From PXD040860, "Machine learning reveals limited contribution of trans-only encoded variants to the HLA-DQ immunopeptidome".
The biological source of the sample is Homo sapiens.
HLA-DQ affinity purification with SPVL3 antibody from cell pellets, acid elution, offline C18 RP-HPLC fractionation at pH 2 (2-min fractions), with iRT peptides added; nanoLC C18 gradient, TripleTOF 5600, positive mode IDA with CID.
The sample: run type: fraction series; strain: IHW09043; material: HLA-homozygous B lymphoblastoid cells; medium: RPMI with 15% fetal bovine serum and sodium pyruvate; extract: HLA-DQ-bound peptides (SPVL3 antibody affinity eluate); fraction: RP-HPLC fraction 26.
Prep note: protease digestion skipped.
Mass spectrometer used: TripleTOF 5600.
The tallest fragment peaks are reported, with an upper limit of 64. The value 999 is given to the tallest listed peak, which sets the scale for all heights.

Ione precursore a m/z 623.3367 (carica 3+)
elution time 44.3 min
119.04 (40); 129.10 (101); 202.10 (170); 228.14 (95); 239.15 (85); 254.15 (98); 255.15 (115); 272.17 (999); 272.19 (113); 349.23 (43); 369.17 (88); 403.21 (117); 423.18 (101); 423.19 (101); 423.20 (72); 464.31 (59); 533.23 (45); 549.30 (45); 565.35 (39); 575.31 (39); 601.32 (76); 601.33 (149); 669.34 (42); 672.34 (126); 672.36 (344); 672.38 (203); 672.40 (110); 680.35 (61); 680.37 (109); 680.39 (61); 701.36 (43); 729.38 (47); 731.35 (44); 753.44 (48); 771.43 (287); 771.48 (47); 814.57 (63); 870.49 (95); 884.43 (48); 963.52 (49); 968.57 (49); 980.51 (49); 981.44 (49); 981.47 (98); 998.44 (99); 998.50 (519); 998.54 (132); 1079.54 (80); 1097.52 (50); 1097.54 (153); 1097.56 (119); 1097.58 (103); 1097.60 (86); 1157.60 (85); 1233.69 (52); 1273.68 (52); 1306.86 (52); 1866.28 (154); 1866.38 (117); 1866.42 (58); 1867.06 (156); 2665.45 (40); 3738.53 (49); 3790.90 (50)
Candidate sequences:
* TPLGPVDFGNVVATLDPR 0.90
Mods: none
Monoisotopic mass: 1866.9840 Da
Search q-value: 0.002
Precursor neutral mass: 1866.988 Da
Residues the ladder does not order: T1-D7, F8-G9, T14-D16, P17-R18
Assignments: 272.17 [y2] | 998.50 [b10] | 672.36 [y6] | 771.43 [y7] | 601.33 [y5] | 1097.56 [b11] | 981.47 [b10-NH3] | 254.15 [internal-GPV] | 870.49 [y8] | 1079.54 [b11-H2O] | 680.35 [b7] | 753.44 [y7-H2O] | 884.43 [b9]